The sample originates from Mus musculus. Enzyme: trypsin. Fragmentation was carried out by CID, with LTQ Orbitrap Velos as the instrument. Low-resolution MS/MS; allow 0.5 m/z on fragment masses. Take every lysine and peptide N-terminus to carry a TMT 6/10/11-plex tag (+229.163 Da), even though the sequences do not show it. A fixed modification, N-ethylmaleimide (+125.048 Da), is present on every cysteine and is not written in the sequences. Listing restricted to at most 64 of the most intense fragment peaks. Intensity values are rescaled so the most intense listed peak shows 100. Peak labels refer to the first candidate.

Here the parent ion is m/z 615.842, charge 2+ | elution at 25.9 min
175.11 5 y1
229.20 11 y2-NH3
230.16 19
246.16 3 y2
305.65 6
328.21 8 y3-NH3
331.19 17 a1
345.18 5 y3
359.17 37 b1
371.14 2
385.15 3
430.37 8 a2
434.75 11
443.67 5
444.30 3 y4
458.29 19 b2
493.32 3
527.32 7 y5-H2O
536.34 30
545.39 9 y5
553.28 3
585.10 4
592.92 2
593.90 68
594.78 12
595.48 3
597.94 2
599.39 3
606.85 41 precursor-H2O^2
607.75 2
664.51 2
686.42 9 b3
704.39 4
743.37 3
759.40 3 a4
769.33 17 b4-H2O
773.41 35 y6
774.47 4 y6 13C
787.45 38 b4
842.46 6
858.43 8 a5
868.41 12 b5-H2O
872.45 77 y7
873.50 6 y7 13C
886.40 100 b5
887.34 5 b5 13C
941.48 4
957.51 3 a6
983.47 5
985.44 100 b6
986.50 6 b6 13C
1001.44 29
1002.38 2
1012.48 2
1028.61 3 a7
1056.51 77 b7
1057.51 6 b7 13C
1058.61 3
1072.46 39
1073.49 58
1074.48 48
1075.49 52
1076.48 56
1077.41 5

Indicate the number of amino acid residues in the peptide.
It contains 8 residues.

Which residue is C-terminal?
It is arginine (R).

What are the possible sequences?
EVCTVVAR
Confidence: almost certain
Competing matches: none found

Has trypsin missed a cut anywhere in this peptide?
Zero.

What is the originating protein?
Hexokinase-2 (Hk2, O08528), residues 821 to 828.

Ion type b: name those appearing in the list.
b1, b2, b3, b4, b5, b6 and b7.